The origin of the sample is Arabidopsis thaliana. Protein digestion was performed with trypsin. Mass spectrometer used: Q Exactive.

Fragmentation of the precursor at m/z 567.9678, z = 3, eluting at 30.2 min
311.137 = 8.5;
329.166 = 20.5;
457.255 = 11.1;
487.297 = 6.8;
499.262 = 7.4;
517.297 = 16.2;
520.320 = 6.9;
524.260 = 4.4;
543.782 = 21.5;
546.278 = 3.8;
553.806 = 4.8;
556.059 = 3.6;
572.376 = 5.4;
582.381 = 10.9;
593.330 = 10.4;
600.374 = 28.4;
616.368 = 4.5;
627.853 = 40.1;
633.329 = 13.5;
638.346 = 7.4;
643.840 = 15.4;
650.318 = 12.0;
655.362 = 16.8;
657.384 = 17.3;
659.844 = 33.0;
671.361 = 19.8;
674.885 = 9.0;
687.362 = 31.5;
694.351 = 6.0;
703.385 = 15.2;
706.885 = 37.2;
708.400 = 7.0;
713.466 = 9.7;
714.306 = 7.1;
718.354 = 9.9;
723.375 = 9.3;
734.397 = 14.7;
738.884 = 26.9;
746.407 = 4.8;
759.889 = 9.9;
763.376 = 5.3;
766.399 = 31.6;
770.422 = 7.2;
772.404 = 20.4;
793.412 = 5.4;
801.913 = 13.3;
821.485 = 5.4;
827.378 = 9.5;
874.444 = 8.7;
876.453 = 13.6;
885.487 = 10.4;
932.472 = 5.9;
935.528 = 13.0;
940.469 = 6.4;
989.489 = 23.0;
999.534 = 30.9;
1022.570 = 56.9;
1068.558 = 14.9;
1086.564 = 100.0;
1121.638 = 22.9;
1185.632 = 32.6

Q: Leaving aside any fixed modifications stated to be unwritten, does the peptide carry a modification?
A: Yes, modified as follows: oxidation on M13.

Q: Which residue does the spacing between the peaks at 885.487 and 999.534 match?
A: The two peaks differ by 114.047; this matches asparagine (N), residue mass 114.043.

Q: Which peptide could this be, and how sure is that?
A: VASASTVSNLDHM(ox)IIK
Match probability: 99%

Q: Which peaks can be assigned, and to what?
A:
mz,ion
520.32,y4
543.78,y9^2
593.33,y10^2
643.84,y11^2
655.36,y12-CH4SO^2
657.38,y5
687.36,y12^2
734.40,y14-CH4SO^2
766.40,y14^2
772.40,y6
793.41,y15-NH3^2
801.91,y15^2
821.49,y7-CH4SO
885.49,y7
935.53,y8-CH4SO
999.53,y8
1022.57,y9-CH4SO
1068.56,y9-H2O
1086.56,y9
1121.64,y10-CH4SO
1185.63,y10

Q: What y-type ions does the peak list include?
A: y4, y5, y6, y7, y8, y9, y10, y11, y12, y14 and y15.

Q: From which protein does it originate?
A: Gamma-soluble NSF attachment protein (GSNAP, Q9SPE5), residues 249 to 264; number of other genes with the same peptide: 4.

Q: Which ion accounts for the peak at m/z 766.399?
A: m/z 766.399 is due to y14^2, that is, the last 14 residues (SASTVSNLDHMIIK), charge 2+.

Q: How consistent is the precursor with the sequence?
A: The calculated m/z is 567.9662, so the error is +2.8 ppm.